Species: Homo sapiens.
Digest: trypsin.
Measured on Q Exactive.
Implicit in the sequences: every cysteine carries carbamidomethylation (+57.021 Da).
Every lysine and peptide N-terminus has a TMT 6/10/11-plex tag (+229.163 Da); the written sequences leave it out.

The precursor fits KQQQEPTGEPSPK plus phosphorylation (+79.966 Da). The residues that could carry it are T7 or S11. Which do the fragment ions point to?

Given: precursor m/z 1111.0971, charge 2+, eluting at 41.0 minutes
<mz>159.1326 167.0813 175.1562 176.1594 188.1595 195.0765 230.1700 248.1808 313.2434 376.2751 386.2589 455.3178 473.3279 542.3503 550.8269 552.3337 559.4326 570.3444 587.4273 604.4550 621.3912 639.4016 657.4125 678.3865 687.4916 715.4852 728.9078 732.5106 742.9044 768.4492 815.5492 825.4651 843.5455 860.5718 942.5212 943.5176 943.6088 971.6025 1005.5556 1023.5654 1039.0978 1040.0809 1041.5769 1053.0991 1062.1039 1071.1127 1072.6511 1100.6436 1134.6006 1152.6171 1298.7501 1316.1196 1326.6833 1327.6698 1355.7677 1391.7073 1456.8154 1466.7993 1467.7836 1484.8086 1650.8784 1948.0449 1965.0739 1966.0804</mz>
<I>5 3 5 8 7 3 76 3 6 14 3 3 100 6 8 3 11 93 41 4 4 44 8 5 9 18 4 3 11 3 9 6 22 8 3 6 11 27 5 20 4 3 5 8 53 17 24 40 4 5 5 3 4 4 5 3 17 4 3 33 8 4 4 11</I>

Fits S11, not T7: b(9)^2+ at 742.9044, b(7) at 1298.7501 and b(9) at 1484.8086. The modification is located at S11, i.e. KQQQEPTGEPS(ph)PK.

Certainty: 99%
Ion assignments: {"intact tag": 230.1700, "y(1)": 376.2751, "y(2)-H2O": 455.3178, "y(2)": 473.3279, "y(3)-H3PO4": 542.3503, "a(1)": 559.4326, "b(1)": 587.4273, "y(4)-H3PO4": 639.4016, "b(8)^2+": 678.3865, "a(2)": 687.4916, "b(2)": 715.4852, "b(9)^2+": 742.9044, "y(5)-H3PO4": 768.4492, "a(3)": 815.5492, "y(6)-H3PO4": 825.4651, "b(3)": 843.5455, "a(4)": 943.6088, "b(4)": 971.6025, "y(8)-H3PO4": 1023.5654, "precursor-H3PO4^2+": 1062.1039, "a(5)": 1072.6511, "b(5)": 1100.6436, "y(9)-H3PO4": 1152.6171, "b(7)": 1298.7501, "b(8)": 1355.7677, "a(9)": 1456.8154, "b(9)-H2O": 1466.7993, "b(9)-NH3": 1467.7836, "b(9)": 1484.8086, "b(11)-H3PO4": 1650.8784}